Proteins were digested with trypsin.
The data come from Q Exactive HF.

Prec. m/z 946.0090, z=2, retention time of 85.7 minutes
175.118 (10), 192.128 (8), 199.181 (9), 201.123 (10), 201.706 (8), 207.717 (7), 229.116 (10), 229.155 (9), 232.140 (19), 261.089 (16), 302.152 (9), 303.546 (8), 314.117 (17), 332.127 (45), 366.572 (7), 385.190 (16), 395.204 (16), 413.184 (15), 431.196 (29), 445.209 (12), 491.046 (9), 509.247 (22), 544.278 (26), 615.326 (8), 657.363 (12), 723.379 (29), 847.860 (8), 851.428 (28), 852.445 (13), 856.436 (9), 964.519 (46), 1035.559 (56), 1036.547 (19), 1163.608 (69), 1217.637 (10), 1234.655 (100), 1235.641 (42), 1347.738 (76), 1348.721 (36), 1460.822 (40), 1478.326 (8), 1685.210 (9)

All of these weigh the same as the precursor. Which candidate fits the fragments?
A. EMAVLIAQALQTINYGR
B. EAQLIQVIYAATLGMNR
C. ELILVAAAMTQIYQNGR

Candidate A, EMAVLIAQALQTINYGR.

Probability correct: 0.99
Ion assignments: 1234.655 y11 | 1347.738 y12 | 1163.608 y10 | 1035.559 y9 | 964.519 y8 | 332.127 b3 | 1460.822 y13 | 723.379 y6 | 431.196 b4 | 851.428 y7 | 544.278 b5 | 509.247 y4 | 232.140 y2 | 314.117 b3-H2O | 261.089 b2 | 395.204 y3 | 413.184 b4-H2O | 657.363 b6 | 175.118 y1 | 1217.637 y11-NH3 | 302.152 int(MAV)